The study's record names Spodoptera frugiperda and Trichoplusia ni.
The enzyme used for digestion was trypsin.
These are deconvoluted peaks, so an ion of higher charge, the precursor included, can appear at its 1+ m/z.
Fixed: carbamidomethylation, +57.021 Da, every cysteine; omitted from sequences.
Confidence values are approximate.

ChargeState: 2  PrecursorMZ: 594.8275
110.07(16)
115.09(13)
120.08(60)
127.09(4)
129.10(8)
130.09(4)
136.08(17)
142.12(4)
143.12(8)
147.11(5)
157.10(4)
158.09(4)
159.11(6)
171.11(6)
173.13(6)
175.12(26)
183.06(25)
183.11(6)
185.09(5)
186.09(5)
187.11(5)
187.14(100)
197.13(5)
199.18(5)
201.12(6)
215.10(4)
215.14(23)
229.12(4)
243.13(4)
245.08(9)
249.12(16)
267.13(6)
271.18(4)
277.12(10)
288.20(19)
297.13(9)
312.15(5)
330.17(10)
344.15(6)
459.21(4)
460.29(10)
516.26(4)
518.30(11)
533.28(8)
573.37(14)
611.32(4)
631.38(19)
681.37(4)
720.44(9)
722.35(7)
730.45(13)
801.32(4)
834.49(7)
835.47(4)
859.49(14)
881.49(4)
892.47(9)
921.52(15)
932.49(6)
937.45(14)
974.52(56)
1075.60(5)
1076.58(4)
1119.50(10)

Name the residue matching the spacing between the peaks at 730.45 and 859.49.
gap=129.04; residue=glutamate (E); residue mass=129.04

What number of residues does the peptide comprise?
It has 10 residues.

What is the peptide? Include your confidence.
TIDEVITELR (confidence 0.99)

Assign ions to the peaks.
158.09  y1-NH3
175.12  y1
187.14  a2
197.13  b2-H2O
201.12  int(ID-CO)
215.14  b2
229.12  int(ID)
243.13  int(EL)
245.08  int(DE)
271.18  y2-NH3
288.20  y2
312.15  b3-H2O
330.17  b3
344.15  int(DEV)
459.21  b4
518.30  y4
631.38  y5
730.45  y6
859.49  y7
974.52  y8

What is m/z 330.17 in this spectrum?
m/z 330.17: b3, the first 3 residues (TID), charge 1+.